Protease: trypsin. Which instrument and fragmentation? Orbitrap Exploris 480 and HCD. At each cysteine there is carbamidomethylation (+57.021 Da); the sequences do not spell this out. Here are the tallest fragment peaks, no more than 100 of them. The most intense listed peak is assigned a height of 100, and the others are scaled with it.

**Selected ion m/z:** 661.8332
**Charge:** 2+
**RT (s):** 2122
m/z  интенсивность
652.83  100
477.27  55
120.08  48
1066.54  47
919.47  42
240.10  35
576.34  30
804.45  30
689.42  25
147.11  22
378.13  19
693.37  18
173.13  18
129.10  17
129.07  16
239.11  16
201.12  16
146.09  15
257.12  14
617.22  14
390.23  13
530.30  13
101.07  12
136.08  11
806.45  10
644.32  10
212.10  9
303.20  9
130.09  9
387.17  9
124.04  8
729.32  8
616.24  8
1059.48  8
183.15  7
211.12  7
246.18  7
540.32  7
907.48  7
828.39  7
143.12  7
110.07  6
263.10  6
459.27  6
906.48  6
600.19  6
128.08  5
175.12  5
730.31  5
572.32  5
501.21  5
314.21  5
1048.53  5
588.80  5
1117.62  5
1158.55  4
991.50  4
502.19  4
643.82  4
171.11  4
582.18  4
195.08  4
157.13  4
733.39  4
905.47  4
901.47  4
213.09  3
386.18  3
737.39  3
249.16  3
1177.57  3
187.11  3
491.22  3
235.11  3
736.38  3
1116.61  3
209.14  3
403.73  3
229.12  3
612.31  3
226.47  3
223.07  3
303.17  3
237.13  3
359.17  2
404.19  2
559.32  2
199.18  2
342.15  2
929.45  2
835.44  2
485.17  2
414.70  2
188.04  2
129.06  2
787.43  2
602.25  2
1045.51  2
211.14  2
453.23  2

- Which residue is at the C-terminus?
  Lysine (K).

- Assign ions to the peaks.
  652.83  precursor-H2O++
477.27  y5
120.08  Imm-F
1066.54  y10
919.47  y9
240.10  b2-NH3
576.34  y6
804.45  y8
689.42  y7
147.11  y1
378.13  int(FDD)
129.10  y1-H2O
239.11  b2-H2O
201.12  int(DL-CO)
257.12  b2
617.22  b5-NH3
390.23  y4
101.07  a1
303.20  y3
130.09  y1-NH3
387.17  b3-NH3
729.32  b6-H2O
616.24  b5-H2O
1059.48  b10-H2O
246.18  y2
828.39  b7-H2O
263.10  int(FD)
730.31  b6-NH3
501.21  b4-H2O
1048.53  y10-H2O
588.80  y11-H2O++
1158.55  b11-H2O
502.19  b4-NH3
901.47  y9-H2O
386.18  b3-H2O
1177.57  y11-NH3
187.11  int(VS)
491.22  int(FDDL)
235.11  int(FD-CO)
229.12  int(DL)
404.19  b3

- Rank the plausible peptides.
  #1 QQFDDLVSSGVK (high, 99%)

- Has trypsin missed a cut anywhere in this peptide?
  None.